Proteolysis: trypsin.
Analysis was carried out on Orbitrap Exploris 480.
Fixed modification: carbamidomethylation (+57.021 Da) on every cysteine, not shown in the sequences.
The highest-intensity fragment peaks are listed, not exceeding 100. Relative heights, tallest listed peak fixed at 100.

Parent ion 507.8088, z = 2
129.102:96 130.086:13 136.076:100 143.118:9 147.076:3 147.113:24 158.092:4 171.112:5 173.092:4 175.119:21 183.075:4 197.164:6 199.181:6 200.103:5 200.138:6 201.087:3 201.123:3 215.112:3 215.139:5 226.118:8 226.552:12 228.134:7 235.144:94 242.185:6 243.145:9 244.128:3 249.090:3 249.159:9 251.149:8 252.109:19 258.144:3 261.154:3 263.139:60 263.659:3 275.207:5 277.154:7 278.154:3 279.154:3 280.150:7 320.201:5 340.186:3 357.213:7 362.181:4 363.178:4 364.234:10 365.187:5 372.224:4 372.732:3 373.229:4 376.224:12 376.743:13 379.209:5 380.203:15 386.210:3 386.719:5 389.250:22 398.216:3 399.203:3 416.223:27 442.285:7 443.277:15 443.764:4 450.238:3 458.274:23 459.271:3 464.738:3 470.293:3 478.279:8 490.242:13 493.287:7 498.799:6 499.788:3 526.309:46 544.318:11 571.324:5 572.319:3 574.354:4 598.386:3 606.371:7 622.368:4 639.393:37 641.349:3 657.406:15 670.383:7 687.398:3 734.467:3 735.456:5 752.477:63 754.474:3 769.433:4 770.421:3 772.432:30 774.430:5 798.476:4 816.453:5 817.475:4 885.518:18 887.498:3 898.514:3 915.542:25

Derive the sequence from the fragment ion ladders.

The uncharged mass of the precursor at m/z 507.8088 (2+) is 1013.603 Da.

With water plus a proton (19.018) as the starting point, the y ladder from the C-terminus reads:
y1 147.113: +128.095 = K
y2 275.207: +128.094 = K
y3 389.250: +114.043 = N
y4 526.309: +137.059 = H
y5 639.393: +113.084 = L/I
y6 752.477: +113.084 = L/I
y7 915.542: +163.065 = Y
Remaining mass between the last y ion and MH+: 99.07 = V

b ions: N-terminus first, starting mass one proton (1.007):
b2 263.139: +262.132 = a gap that could be V + Y
b3 376.224: +113.085 = L/I

The peptide VYLIHNKK is the match, with a theoretical mass of 1013.602 Da. Caveat: nothing in these steps tells L from I.

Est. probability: 0.99
Assignments:
m/z 147.113: y1
m/z 275.207: y2
m/z 389.250: y3
m/z 526.309: y4
m/z 263.659: y4(2+)
m/z 639.393: y5
m/z 320.201: y5(2+)
m/z 752.477: y6
m/z 376.743: y6(2+)
m/z 915.542: y7
m/z 458.274: y7(2+)
m/z 263.139: b2
m/z 376.224: b3
m/z 129.102: y1-H2O
m/z 130.086: y1-NH3
m/z 372.224: y3-NH3
m/z 622.368: y5-NH3
m/z 735.456: y6-NH3
m/z 898.514: y7-NH3
m/z 235.144: a2
m/z 498.799: p-H2O(2+)
m/z 243.145: internal NK
m/z 249.159: internal YL-CO
m/z 251.149: internal IH
m/z 252.109: internal HN
m/z 277.154: internal YL
m/z 364.234: internal LIH
m/z 380.203: internal HNK
m/z 478.279: internal LIHN
m/z 493.287: internal IHNK
m/z 136.076: immonium Y